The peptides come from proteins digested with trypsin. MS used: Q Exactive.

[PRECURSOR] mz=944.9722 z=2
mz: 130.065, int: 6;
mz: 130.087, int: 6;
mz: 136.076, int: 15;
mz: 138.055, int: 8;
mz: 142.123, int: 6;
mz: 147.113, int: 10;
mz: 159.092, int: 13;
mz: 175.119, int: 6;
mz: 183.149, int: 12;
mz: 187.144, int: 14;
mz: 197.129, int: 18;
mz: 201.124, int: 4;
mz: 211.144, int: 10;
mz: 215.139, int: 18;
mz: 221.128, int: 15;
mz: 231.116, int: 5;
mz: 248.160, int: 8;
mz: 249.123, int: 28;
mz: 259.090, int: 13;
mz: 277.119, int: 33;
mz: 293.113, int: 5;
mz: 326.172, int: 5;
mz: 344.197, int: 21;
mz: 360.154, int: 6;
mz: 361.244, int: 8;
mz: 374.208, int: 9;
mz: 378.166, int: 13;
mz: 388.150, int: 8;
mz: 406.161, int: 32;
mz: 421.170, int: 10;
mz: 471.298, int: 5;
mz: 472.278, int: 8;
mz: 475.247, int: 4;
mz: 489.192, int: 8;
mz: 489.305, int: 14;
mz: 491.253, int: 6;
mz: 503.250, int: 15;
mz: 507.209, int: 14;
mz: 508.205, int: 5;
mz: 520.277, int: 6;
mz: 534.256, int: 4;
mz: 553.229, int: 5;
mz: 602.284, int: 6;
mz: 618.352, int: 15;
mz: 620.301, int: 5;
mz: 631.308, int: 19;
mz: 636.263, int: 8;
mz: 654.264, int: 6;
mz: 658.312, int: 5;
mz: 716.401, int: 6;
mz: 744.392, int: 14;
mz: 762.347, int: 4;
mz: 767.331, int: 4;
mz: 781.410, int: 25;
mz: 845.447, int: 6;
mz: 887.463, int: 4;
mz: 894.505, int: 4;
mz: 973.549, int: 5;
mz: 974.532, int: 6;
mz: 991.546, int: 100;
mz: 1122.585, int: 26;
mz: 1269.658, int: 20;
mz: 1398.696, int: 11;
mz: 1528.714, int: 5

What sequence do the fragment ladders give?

With a charge of 2+, the precursor at m/z 944.9722 amounts to 1887.930 Da as a neutral molecule.

The y series goes from the C-terminus, and its starting value is water plus a proton (19.018):
y1 147.113: +128.095 = K
y2 248.160: +101.047 = T
y3 361.244: +113.084 = L/I
y4 489.305: +128.061 = Q
y5 618.352: +129.047 = E
y6 781.410: +163.058 = Y
y7 894.505: +113.095 = L/I
y8 991.546: +97.041 = P
y9 1122.585: +131.039 = M
y10 1269.658: +147.073 = F
y11 1398.696: +129.038 = E
Mass difference, last y ion to MH+: 490.24 = a gap, left open

b ladder, starting at 1.007 for a proton, read from the N-terminus:
b2 215.139: +214.132 = a gap consistent with L/I + T
b4 491.253: +276.114 = a gap consistent with E + F
b5 620.301: +129.048 = E
b 1528.714: +908.413 = a gap, left open
MH+ less water exceeds the last b ion by 342.21, corresponding to a gap, left open

Sequence with mass gaps: [214.132 Da][276.114 Da]EFMPLYEQLTK. L = Leu or Ile.

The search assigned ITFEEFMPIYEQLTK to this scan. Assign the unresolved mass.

214.132 Da is IT, whose residues add up to 214.132.
276.114 Da is FE, whose residues add up to 276.111.
Peptide mass: 1887.933 Da (calculated).

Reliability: secure, 99%
Ions assigned: 991.546 [y8]; 277.119 [internal FE]; 406.161 [internal FEE]; 249.123 [internal TF]; 1122.585 [y9]; 781.410 [y6]; 344.197 [b3-18]; 1269.658 [y10]; 631.308 [internal PIYEQ]; 197.129 [b2-18]; 215.139 [b2]; 221.128 [internal TF-28]; 618.352 [y5]; 136.076 [imm(Y)]; 503.250 [internal PIYE]; 187.144 [a2]; 489.305 [y4]; 744.392 [internal PIYEQL]; 507.209 [internal TFEE]; 259.090 [internal EE]; 378.166 [internal TFE]; 183.149 [internal PI-28]; 1398.696 [y11]; 211.144 [internal PI]; 147.113 [y1]; 421.170 [internal YEQ]; 374.208 [internal PIY]; 388.150 [internal FEE-18]; 248.160 [y2]; 361.244 [y3]; 472.278 [y4-17]; 360.154 [internal TFE-18]; 130.087 [y1-17]; 491.253 [b4]; 974.532 [y8-17]; 602.284 [b5-18]; 973.549 [y8-18]; 553.229 [internal FEEF]; 620.301 [b5]; 1528.714 [b12]; 471.298 [y4-18]; 293.113 [internal YE]; 534.256 [internal IYEQ]; 894.505 [y7]